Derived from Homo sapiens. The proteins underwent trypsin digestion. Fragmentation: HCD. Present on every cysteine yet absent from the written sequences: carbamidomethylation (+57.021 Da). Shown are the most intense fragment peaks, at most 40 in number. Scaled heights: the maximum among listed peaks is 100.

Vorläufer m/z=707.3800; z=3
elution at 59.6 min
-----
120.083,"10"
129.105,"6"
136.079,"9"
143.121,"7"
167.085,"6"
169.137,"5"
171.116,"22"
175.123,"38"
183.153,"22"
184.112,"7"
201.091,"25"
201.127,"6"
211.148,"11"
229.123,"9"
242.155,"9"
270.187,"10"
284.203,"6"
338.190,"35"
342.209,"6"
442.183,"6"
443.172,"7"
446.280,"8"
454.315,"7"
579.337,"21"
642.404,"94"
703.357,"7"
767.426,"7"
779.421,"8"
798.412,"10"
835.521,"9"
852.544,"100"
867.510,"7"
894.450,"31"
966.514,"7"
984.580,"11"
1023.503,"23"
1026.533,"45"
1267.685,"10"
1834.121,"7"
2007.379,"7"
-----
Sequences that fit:
- VAVLATQLGMLEDAEQLYR [60%]
Assignments:
mz,ion
136.08,Y immonium
143.12,a2
171.12,b2
966.51,y17-H2O 2+